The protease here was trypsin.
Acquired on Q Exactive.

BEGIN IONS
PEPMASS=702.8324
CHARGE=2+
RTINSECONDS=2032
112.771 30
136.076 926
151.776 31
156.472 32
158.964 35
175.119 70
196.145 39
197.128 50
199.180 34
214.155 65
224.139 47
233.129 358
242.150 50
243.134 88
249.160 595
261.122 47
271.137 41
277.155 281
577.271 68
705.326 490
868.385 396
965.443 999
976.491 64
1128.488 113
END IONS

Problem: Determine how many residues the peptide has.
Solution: 12 residues long.

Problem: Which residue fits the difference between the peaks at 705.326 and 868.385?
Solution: gap=163.059; residue=tyrosine (Y); residue mass=163.063

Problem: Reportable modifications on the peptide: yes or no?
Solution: None.

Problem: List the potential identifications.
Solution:
- LYYPYGASSNNR 0.99

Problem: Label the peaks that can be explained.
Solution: 136.076: immonium Y, 175.119: y(1), 233.129: internal YP-CO, 249.160: a(2), 261.122: internal YP, 277.155: b(2), 577.271: y(5), 705.326: y(7), 868.385: y(8), 965.443: y(9)

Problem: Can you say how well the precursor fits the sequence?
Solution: The theoretical value, m/z 702.8308, yields a relative error of +2.3 ppm.

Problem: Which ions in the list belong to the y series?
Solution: y1, y5, y7, y8 and y9.